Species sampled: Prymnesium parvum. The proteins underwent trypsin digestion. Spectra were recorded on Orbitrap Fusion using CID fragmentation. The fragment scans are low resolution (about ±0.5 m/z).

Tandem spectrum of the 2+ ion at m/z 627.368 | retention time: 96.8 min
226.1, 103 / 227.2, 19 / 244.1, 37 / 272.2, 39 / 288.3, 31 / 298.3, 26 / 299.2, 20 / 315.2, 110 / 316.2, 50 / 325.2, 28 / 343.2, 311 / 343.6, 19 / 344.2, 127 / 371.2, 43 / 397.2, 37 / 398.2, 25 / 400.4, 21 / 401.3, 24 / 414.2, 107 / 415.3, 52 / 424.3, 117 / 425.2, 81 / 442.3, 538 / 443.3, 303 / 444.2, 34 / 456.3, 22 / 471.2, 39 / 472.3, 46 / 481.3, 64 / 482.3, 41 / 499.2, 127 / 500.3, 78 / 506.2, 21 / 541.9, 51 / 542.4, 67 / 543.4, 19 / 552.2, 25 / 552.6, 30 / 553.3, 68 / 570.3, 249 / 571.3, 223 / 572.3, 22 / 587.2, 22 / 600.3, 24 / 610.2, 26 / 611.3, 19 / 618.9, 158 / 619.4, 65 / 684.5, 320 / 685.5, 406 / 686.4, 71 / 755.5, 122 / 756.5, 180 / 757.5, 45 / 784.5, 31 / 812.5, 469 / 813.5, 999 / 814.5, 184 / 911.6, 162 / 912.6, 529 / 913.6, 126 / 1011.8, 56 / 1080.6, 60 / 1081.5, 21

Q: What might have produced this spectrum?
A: ATAVVGAPWLLR
Match probability: 99%

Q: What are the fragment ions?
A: b3-H2O = 226.1 | b3 = 244.1 | y2 = 288.3 | a4 = 315.2 | b4-H2O = 325.2 | b4 = 343.2 | y3 = 401.3 | a5 = 414.2 | b5-H2O = 424.3 | b5 = 442.3 | y8++ = 456.3 | b6-H2O = 481.3 | b6 = 499.2 | a7 = 542.4 | b7 = 570.3 | y5 = 684.5 | y6 = 755.5 | y7 = 812.5 | y8 = 911.6